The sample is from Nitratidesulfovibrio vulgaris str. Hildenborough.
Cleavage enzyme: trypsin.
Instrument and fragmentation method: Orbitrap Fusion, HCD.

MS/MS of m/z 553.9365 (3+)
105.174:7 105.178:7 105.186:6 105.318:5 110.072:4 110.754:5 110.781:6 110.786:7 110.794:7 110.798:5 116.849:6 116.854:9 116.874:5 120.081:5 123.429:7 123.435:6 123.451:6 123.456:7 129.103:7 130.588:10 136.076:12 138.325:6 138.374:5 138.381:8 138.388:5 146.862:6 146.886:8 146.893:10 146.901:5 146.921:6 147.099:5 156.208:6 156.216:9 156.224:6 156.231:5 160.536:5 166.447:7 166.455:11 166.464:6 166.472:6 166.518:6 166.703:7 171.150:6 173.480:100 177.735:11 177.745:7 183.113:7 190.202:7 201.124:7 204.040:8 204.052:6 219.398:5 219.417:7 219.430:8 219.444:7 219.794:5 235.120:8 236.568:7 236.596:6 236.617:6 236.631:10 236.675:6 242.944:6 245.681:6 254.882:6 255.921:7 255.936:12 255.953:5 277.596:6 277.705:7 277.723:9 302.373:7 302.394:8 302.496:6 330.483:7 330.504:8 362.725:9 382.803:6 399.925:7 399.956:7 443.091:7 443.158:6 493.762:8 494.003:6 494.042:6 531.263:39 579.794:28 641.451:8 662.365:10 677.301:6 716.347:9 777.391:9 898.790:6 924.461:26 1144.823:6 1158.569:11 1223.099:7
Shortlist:
1) LDAMAPHFDYVQPR [fairly confident]
Calculated monoisotopic mass: 1658.7875 Da; Precursor mass error: +0.1 ppm; Intensity explained: 19%; Cleavages seen: 6 of 13; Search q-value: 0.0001; Order taken from the database: L1-D2, A3-A5, Y10-R14
Peak annotations: immonium H (110.07), immonium F (120.08), immonium Y (136.08), a2 (201.12), y8^2 (531.26), y9^2 (579.79), y5 (662.37), y12^2 (716.35), y6 (777.39), y7 (924.46), y9 (1158.57)